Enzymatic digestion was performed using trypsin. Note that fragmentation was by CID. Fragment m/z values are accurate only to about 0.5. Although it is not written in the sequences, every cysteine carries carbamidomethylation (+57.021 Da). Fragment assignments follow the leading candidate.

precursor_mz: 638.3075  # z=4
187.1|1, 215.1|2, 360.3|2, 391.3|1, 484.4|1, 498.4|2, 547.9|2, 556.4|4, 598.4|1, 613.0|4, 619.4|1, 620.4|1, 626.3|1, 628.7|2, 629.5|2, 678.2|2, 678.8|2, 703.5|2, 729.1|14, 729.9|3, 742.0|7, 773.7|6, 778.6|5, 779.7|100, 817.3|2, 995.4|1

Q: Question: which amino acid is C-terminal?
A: R, arginine.

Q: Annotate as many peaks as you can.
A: 547.9 = b10^2, 556.4 = y9^2, 613.0 = y10^2, 678.2 = y11^2, 703.5 = y18^3, 729.1 = y12^2, 742.0 = y19^3, 778.6 = y13^2, 779.7 = y20^3, 817.3 = y21^3

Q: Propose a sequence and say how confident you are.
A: TLLDDHSNVVTMLAEGFSECRR [firm, 99%]

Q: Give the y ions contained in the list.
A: y9, y10, y11, y12, y13, y18, y19, y20 and y21.

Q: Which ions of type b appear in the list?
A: b10.

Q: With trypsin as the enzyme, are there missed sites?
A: The sequence shows 1: after R21.

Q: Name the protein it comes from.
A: Protein-serine/threonine kinase (CGI_10025674, K1RCK5), residues 152 to 173 (not unique: other genes encoding it, 1).